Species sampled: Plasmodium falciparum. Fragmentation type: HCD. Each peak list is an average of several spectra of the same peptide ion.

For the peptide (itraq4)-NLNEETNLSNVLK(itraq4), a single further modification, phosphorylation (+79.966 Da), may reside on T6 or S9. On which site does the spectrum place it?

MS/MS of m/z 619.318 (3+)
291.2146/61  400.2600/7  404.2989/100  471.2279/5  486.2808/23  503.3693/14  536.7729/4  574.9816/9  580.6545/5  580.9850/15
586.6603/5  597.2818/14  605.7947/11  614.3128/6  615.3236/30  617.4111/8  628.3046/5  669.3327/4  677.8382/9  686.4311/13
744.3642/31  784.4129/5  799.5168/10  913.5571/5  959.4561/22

Ion(s) y5 at 784.4129 and b7 at 959.4561: match for S9, no match for T6. The location is S9: (itraq4)-NLNEETNLS(ph)NVLK(itraq4).

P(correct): 99%
Fragment assignments: 291.21 (y1); 400.26 (y6-H3PO4²⁺); 404.30 (y2); 486.28 (b3); 503.37 (y3); 586.66 (prec-H3PO4³⁺); 615.32 (b4); 617.41 (y4); 686.43 (y5-H3PO4); 744.36 (b5); 784.41 (y5); 799.52 (y6-H3PO4); 913.56 (y7-H3PO4); 959.46 (b7)